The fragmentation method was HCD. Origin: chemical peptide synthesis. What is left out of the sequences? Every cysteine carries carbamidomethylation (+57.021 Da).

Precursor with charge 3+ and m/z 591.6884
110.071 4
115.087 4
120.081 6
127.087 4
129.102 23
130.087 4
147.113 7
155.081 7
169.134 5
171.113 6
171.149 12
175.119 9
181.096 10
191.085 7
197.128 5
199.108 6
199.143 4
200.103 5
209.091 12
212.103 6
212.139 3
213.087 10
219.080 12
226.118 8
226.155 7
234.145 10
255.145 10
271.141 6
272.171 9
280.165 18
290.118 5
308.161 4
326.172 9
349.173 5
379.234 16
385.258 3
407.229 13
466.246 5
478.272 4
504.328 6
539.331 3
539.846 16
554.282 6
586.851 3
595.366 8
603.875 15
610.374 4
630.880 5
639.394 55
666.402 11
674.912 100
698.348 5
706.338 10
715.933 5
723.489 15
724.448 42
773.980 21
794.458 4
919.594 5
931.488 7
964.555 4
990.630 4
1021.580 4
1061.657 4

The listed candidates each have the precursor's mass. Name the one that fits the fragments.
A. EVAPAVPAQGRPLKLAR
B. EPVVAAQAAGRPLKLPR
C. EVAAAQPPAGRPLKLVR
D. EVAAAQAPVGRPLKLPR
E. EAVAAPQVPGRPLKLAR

Choice B (EPVVAAQAAGRPLKLPR). Matched b and y ions: 2 for A, 12 for B, 1 for C, 4 for D and 2 for E.

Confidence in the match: almost certain, 99%
Peak assignments: 169.134 is PV-CO internal | 171.113 is VA internal | 171.149 is VV-CO internal | 175.119 is y(1) | 197.128 is PV internal | 199.108 is a(2) | 199.143 is VV internal | 200.103 is AQ internal | 209.091 is b(2)-H2O | 255.145 is y(2)-NH3 | 271.141 is AAQ internal | 272.171 is y(2) | 308.161 is b(3)-H2O | 326.172 is b(3) | 385.258 is y(3) | 407.229 is b(4)-H2O | 504.328 is y(9)++ | 539.846 is y(10)++ | 595.366 is y(11)-NH3++ | 603.875 is y(11)++ | 630.880 is y(12)-NH3++ | 639.394 is y(12)++ | 666.402 is y(13)-NH3++ | 674.912 is y(13)++ | 715.933 is y(14)-NH3++ | 723.489 is y(6) | 724.448 is y(14)++ | 773.980 is y(15)++ | 990.630 is y(9)-NH3 | 1061.657 is y(10)-NH3